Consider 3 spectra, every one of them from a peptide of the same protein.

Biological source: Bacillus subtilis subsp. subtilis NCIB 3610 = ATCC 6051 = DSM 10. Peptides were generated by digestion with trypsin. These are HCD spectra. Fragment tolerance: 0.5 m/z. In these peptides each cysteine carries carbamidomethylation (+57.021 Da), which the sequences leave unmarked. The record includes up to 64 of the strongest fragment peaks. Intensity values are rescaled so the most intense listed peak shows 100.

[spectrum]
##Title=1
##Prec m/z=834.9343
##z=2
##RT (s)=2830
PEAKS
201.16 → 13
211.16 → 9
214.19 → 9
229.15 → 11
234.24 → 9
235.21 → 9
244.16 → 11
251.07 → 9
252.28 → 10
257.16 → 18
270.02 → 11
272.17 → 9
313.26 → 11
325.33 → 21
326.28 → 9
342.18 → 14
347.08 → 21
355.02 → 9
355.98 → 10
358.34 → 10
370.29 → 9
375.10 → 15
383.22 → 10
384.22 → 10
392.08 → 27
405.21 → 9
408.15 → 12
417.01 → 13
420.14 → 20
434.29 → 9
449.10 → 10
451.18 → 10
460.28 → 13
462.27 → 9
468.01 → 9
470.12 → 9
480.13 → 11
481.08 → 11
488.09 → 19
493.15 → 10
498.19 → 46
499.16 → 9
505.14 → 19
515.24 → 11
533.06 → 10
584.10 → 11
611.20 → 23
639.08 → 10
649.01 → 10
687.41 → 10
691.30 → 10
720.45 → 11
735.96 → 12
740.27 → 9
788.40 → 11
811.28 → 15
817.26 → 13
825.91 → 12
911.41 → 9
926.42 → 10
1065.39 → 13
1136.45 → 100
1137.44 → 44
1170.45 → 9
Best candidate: AGGAYLPLDAELPPER, probability 0.99
Annotated peaks: 498.19 is y4, 611.20 is y5, 740.27 is y6, 811.28 is y7, 926.42 is y8, 1136.45 is y10, 257.16 is b4, 420.14 is b5, 533.06 is b6, 480.13 is y4-H2O, 515.24 is b6-H2O, 911.41 is b10-H2O, 392.08 is a5, 505.14 is a6, 825.91 is precursor-H2O++, 499.16 is y4 M+1, 1137.44 is y10 M+1

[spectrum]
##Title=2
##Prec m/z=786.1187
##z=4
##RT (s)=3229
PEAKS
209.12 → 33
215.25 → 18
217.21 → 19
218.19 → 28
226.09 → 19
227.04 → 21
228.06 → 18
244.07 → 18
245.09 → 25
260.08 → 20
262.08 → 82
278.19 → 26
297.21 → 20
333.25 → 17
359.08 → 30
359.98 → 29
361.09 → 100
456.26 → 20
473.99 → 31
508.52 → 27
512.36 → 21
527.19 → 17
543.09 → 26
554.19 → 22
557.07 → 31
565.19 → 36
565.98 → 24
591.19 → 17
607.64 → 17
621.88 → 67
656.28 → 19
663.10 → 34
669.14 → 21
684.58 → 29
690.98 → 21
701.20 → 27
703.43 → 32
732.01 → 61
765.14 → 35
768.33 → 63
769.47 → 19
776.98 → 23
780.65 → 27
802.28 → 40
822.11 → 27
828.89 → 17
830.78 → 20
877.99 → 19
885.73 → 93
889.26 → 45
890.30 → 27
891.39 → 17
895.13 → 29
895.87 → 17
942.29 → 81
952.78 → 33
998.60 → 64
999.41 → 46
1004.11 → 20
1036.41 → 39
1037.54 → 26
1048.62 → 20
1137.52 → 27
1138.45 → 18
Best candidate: HACPDLALHNIYGPTENTTFSTFFEMK, probability 0.99
Annotated peaks: 278.19 is y2, 554.19 is y4, 701.20 is y5, 802.28 is y6, 889.26 is y7, 1036.41 is y8, 1137.52 is y9, 209.12 is b2, 765.14 is b7, 565.19 is b10++, 621.88 is b11++, 703.43 is b12++, 732.01 is b13++, 830.78 is b15++, 895.87 is b16++, 952.78 is b17++, 669.14 is b18+++, 260.08 is y2-H2O, 780.65 is b14++ or b21+++, 890.30 is y7 M+1, 1037.54 is y8 M+1, 1138.45 is y9 M+1

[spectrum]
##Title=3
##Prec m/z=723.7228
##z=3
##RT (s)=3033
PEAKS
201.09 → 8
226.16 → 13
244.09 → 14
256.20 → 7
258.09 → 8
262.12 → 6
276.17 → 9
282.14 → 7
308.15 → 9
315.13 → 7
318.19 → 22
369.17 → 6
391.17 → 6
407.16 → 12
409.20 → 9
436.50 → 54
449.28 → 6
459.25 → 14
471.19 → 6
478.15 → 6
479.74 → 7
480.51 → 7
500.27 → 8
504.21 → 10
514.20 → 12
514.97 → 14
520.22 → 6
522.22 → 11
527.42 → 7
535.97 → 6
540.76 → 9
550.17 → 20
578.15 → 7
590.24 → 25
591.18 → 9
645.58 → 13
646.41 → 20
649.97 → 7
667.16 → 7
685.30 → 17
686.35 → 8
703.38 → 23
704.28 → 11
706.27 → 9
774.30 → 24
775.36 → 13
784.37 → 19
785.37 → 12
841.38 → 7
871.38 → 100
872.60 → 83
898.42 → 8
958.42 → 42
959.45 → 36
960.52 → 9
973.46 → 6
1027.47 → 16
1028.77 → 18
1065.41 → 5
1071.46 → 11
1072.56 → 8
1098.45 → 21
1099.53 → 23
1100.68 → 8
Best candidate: GLHTLYVGGEALSPALMNAVR, probability 0.99
Annotated peaks: 459.25 is y4, 590.24 is y5, 703.38 is y6, 774.30 is y7, 871.38 is y8, 436.50 is y8++, 958.42 is y9, 479.74 is y9++, 1071.46 is y10, 308.15 is b3, 409.20 is b4, 522.22 is b5, 685.30 is b6, 784.37 is b7, 841.38 is b8, 898.42 is b9, 1027.47 is b10, 514.20 is b10++, 1098.45 is b11, 649.97 is b13++, 256.20 is y2-H2O, 527.42 is y10-H2O++, 391.17 is b4-H2O, 504.21 is b5-H2O, 540.76 is b11-H2O++, 591.18 is y5 M+1, 704.28 is y6 M+1, 775.36 is y7 M+1, 785.37 is b7 M+1, 1072.56 is y10 M+1

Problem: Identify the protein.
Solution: Plipastatin synthase subunit E (ppsE, O31827).

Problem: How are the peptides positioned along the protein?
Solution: AGGAYLPLDAELPPER (549-564), GLHTLYVGGEALSPALMNAVR (730-750), HACPDLALHNIYGPTENTTFSTFFEMK (751-777).

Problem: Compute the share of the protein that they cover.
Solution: Sequence coverage: 64/1279 residues, 5%.